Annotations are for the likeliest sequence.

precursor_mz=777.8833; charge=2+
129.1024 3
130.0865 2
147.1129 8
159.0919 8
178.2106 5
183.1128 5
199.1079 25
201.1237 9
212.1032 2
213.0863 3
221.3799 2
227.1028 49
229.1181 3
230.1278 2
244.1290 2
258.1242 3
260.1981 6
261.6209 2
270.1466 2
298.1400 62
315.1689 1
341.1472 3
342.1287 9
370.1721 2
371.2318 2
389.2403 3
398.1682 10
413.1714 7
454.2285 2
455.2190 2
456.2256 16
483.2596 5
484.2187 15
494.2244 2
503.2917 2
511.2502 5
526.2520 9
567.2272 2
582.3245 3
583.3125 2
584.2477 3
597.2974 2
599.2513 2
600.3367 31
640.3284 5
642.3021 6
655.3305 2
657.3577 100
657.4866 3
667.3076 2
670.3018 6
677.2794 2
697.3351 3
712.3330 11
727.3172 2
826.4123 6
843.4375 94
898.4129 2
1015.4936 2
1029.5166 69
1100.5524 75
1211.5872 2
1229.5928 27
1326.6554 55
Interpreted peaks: 147.1129 y1; 260.1981 y2; 389.2403 y3; 600.3367 y5; 657.3577 y6; 843.4375 y7; 1029.5166 y8; 1100.5524 y9; 1229.5928 y10; 1326.6554 y11; 229.1181 b2; 455.2190 b4; 526.2520 b5; 712.3330 b6; 898.4129 b7; 129.1024 y1-18; 130.0865 y1-17; 371.2318 y3-18; 582.3245 y5-18; 583.3125 y5-17; 640.3284 y6-17; 826.4123 y7-17; 1211.5872 y10-18; 201.1237 a2; 199.1079 internal PE-28; 212.1032 internal PN; 213.0863 internal DP; 227.1028 internal PE; 230.1278 internal AW-28; 258.1242 internal AW; 298.1400 internal PEA; 341.1472 internal PNE; 342.1287 internal DPE; 398.1682 internal GPNE; 454.2285 internal PNEL; 484.2187 internal PEAW; 670.3018 internal PEAWW; 727.3172 internal PEAWWG; 159.0919 immonium W
Candidates:
1) LDPEAWWGPNELK [confident]
Modified residues: none; Molecular formula: C73H103N17O21; Share of listed intensity explained: 89%; Backbone bonds with an ion: 10 of 12; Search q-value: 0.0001; Protein: LOW QUALITY PROTEIN: juvenile hormone epoxide hydrolase-like (LOC113501465, A0A7E5WCH2); Position in protein: 32-44; Order taken from the database: L1-D2, P9-N10

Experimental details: Species in the dataset: Spodoptera frugiperda and Trichoplusia ni. The sample: strain: High Five; material: cells; extract: tryptic peptides, high pH reversed-phase prefractionated; method: MaxQuant Andromeda peak list, HCD FTMS. The protease here was trypsin. These are deconvoluted peaks, so an ion of higher charge, the precursor included, can appear at its 1+ m/z.